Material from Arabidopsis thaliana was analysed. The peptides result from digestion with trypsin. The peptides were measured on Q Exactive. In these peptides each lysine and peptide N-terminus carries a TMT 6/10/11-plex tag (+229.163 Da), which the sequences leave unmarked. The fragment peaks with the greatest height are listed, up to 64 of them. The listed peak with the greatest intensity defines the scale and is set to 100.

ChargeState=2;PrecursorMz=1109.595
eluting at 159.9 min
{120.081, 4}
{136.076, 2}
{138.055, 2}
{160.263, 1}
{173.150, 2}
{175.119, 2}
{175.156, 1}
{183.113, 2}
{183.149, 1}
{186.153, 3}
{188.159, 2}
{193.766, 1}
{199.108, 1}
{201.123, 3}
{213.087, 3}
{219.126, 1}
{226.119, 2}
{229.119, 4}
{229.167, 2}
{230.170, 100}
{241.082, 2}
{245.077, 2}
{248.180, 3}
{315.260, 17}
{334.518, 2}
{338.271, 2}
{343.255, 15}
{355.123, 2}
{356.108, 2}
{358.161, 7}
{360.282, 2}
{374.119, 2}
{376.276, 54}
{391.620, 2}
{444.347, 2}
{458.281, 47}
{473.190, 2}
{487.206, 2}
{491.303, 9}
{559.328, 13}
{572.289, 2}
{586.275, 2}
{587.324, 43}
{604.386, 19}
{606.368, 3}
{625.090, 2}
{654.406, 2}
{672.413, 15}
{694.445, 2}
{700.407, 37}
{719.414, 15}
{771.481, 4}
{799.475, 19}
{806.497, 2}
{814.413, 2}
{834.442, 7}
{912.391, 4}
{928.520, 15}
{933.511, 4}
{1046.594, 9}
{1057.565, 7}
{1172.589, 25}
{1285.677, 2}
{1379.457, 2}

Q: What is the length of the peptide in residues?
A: The peptide is 15 residues long.

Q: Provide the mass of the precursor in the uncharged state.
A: 2217.175 Da, the result of (m/z minus 1.00728) times 2.

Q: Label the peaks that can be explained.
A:
y1 +K: 376.28
y2 +D: 491.30
y3 +L: 604.39
y4 +D: 719.41
y5 +D: 834.44
y6 +V: 933.51
y7 +L: 1046.59
b1 +I: 343.26
b2 +D: 458.28
b3 +E: 587.32
b4 +L: 700.41
b5 +V: 799.48
b6 +E: 928.52
b7 +E: 1057.57
b8 +D: 1172.59
b9 +L: 1285.68
a1: 315.26
a3: 559.33
a4: 672.41
a5: 771.48
VE-CO internal: 201.12
VE internal: 229.12
DE internal: 245.08
EED-H2O internal: 356.11
DEL internal: 358.16
EED internal: 374.12
VEED internal: 473.19
EEDL internal: 487.21
cleaved tag: 230.17

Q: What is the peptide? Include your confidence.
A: IDELVEEDLVDDLDK (0.99)